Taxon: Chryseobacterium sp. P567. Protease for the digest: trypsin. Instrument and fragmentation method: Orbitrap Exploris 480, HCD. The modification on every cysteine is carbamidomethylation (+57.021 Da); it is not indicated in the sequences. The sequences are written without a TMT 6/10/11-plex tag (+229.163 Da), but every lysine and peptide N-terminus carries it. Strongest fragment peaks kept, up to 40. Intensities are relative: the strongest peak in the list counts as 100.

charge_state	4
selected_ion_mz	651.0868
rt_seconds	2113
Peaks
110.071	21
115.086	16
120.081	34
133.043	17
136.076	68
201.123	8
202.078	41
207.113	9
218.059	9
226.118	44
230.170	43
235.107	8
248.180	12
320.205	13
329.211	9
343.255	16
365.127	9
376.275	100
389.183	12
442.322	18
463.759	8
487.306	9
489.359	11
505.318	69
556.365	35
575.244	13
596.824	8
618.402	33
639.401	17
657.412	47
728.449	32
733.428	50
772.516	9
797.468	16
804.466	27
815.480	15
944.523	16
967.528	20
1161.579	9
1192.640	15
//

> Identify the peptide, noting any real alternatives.
IVNTASECGFTPQYADLEK [very strong]

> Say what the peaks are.
120.081 → Imm-F
133.043 → Imm-C(cam)
136.076 → Imm-Y
207.113 → internal YA-CO
218.059 → internal CG
226.118 → internal PQ
230.170 → tag ion
235.107 → internal YA
343.255 → b1
365.127 → internal CGF
376.275 → y1
389.183 → internal PQY
442.322 → b2
487.306 → y2-H2O
505.318 → y2
556.365 → b3
575.244 → internal PQYAD
596.824 → y8²⁺
618.402 → y3
639.401 → b4-H2O
657.412 → b4
728.449 → b5
733.428 → y4
797.468 → b6-H2O
804.466 → y5
815.480 → b6
944.523 → b7
967.528 → y6
1161.579 → b9
1192.640 → y8

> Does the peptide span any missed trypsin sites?
None present.

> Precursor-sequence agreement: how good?
The m/z should be 651.0872 in theory, so the error is -0.7 ppm.